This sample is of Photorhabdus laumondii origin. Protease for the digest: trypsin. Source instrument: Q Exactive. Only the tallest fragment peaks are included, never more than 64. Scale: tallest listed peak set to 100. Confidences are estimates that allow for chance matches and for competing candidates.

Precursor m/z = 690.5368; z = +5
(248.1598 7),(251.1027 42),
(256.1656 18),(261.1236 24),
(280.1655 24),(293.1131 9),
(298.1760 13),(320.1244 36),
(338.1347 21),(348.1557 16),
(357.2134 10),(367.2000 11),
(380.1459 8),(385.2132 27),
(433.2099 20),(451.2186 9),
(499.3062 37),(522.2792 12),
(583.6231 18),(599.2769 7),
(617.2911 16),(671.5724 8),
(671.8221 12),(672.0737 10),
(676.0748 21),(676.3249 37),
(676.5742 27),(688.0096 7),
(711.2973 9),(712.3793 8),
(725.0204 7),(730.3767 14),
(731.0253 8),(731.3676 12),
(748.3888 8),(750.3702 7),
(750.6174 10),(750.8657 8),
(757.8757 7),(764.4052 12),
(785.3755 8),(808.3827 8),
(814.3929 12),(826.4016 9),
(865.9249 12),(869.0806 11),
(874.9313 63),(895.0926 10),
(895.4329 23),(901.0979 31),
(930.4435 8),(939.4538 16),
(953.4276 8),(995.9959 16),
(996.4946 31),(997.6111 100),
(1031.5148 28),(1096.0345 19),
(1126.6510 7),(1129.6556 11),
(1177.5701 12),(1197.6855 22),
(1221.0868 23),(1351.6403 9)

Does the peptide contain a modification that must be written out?
No modifications to list.

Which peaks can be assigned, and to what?
248.1598	y2 +TK
522.2792	y4 +HH
764.4052	y6 +EI
996.4946	y8 +TM
757.8757	y12^2+
826.4016	y13^2+ +H
874.9313	y14^2+ +P
583.6231	y14^3+
939.4538	y15^2+ +E
995.9959	y16^2+ +L
1031.5148	y17^2+ +A
688.0096	y17^3+
1096.0345	y18^2+ +E
731.0253	y18^3+
1177.5701	y19^2+ +Y
785.3755	y19^3+
1221.0868	y20^2+ +S
814.3929	y20^3+
901.0979	y22^3+ +PY
251.1027	b2 +SY
338.1347	b3 +S
451.2186	b4 +L
748.3888	b7 +PSL
865.9249	y14-H2O^2+
930.4435	y15-H2O^2+
320.1244	b3-H2O
433.2099	b4-H2O
617.2911	b6-H2O
730.3767	b7-H2O
261.1236	PY internal
280.1655	SLP-H2O internal
293.1131	YE internal
298.1760	SLP internal
348.1557	PYS internal
380.1459	SYE internal
711.2973	PYSYEA internal
731.3676	y18^3+ isotope

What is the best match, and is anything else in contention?
SYSLPSLPYSYEALEPHFDKQTMEIHHTK
Match probability: 99%
Could also be: none
Probably co-isolated: AIAEPSGALALAGLK (2+, m/z 691.41): b3 256.1656, b4 385.2132, y11 997.6111, y12 1126.6510, y13 1197.6855